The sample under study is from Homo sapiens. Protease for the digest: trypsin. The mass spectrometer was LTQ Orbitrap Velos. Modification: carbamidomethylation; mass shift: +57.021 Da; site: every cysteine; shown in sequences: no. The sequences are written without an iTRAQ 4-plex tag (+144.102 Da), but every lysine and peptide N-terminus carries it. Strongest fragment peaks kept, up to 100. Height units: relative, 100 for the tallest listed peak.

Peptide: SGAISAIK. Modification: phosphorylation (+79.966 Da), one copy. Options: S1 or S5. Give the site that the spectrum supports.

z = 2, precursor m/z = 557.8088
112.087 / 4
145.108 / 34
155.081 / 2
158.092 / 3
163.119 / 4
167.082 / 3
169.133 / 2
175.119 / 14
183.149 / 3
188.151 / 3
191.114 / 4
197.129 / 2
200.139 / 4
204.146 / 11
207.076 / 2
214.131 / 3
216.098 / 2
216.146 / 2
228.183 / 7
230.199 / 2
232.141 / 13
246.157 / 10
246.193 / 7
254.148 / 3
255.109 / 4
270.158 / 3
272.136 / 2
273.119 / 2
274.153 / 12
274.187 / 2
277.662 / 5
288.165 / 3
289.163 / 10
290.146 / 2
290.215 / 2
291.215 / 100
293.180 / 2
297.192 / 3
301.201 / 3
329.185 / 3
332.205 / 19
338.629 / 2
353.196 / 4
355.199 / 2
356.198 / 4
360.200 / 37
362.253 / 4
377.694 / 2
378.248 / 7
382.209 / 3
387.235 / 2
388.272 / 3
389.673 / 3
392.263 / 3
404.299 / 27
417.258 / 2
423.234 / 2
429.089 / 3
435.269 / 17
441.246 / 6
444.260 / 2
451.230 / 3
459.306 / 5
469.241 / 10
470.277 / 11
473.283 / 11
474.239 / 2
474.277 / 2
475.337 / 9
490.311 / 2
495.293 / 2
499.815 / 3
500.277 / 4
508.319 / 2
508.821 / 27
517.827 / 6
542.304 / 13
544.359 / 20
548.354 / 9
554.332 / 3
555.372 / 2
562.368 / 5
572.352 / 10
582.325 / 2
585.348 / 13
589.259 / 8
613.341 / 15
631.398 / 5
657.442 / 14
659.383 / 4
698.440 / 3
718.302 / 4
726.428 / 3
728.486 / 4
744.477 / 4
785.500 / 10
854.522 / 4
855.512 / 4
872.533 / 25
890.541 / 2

Agreement with b1 at 232.141, b3 at 360.200 and b4 at 473.283 is found for S5 but not for S1. Site: S5. Peptide: SGAIS[Phospho]AIK.

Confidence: 0.99
Interpreted peaks: 145.108: whole tag, 204.146: a1, 232.141: b1, 274.187: y1-NH3, 289.163: b2, 291.215: y1, 332.205: a3, 360.200: b3, 404.299: y2, 473.283: b4, 475.337: y3, 508.821: p-H3PO4++, 542.304: b5-H3PO4, 544.359: y4-H3PO4, 613.341: b6-H3PO4, 657.442: y5-H3PO4, 726.428: b7-H3PO4, 728.486: y6-H3PO4, 785.500: y7-H3PO4